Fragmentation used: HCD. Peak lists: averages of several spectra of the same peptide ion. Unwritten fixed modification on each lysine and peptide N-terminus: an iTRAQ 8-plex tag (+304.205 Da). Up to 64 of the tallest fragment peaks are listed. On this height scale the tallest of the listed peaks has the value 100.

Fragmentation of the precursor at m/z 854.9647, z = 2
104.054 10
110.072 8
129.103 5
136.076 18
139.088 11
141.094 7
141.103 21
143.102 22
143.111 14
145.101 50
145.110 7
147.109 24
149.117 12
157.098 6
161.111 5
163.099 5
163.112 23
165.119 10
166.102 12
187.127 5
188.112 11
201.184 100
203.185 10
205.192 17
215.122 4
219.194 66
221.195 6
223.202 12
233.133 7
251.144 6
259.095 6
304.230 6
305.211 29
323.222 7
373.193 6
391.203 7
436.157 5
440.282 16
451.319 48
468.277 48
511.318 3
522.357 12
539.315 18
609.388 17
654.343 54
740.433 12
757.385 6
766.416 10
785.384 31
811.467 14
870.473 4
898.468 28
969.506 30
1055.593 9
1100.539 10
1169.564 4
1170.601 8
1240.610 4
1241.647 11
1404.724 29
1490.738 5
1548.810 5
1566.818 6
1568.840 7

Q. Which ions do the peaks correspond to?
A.
| m/z | ion |
|---|---|
| 451.32 | y1 |
| 522.36 | y2 |
| 609.39 | y3 |
| 740.43 | y4 |
| 811.47 | y5 |
| 1055.59 | y7 |
| 1241.65 | y9 |
| 468.28 | b1 |
| 539.32 | b2 |
| 654.34 | b3 |
| 785.38 | b4 |
| 898.47 | b5 |
| 969.51 | b6 |
| 1100.54 | b7 |
| 1169.56 | b8-H2O |
| 1240.61 | b9-H2O |
| 440.28 | a1 |
| 511.32 | a2 |
| 757.39 | a4 |
| 870.47 | a5 |
| 104.05 | immonium M |
| 136.08 | immonium Y |
| 305.21 | tag ion |

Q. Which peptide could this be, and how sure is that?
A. YADMLAMSAK (near certain)

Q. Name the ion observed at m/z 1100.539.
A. The peak at m/z 1100.539 comes from b7, that is, the first 7 residues (YADMLAM), charge 1+.